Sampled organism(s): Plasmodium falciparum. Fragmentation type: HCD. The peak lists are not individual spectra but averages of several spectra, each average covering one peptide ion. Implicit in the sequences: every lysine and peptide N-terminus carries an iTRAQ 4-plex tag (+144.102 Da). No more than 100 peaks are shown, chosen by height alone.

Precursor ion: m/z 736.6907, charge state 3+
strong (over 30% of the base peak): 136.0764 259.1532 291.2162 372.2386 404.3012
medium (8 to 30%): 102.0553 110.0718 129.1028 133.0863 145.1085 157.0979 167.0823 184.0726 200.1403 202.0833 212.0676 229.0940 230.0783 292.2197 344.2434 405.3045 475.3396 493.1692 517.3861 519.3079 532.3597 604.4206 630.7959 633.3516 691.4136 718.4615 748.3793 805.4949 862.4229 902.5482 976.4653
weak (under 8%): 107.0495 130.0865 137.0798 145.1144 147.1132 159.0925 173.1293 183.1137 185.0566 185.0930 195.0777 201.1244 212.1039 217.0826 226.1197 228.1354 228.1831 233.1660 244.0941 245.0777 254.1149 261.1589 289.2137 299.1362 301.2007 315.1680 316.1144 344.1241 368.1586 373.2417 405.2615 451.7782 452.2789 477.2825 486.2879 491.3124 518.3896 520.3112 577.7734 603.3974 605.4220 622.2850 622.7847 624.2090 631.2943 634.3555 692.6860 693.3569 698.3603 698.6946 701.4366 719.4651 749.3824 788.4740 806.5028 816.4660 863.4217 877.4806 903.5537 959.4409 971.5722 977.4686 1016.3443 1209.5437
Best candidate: NIFNDNNYS(ph)PSNSLLK [confident]
Modified residues: phosphorylation on S9 | Chemical formula: C88[13C]6H147N24[15N]2O33P | Calculated monoisotopic mass: 2207.0503 Da
Annotation: 291.22 (y1); 404.30 (y2); 517.39 (y3); 604.42 (y4); 718.46 (y5); 805.49 (y6); 902.55 (y7); 451.78 (y7^2); 259.15 (b1); 372.24 (b2); 519.31 (b3); 633.35 (b4); 748.38 (b5); 862.42 (b6); 976.47 (b7); 701.44 (y5-NH3); 788.47 (y6-NH3); 971.57 (y8-H3PO4); 486.29 (y8-H3PO4^2); 959.44 (b7-NH3); 344.24 (a2); 491.31 (a3); 157.10 (PS-CO internal); 167.08 (PS-H2O internal); 173.13 (SL-CO internal); 183.11 (SL-H2O internal); 184.07 (SN-H2O internal); 185.09 (PS internal); 201.12 (SL internal); 202.08 (SN internal); 229.09 (NN internal); 230.08 (ND internal); 233.17 (IF-CO internal); 261.16 (IF internal); 299.14 (PSN internal); 315.17 (NSL internal); 344.12 (NDN internal); 136.08 (imm(Y)); 145.11 (cleaved tag); 137.08 (imm(Y) M+1); 292.22 (y1 M+1); 373.24 (b2 M+1); 405.30 (y2 M+1); 452.28 (y7^2 M+1); 518.39 (y3 M+1); 520.31 (b3 M+1); 605.42 (y4 M+1); 634.36 (b4 M+1); 719.47 (y5 M+1); 749.38 (b5 M+1); 806.50 (y6 M+1); 863.42 (b6 M+1); 903.55 (y7 M+1); 977.47 (b7 M+1)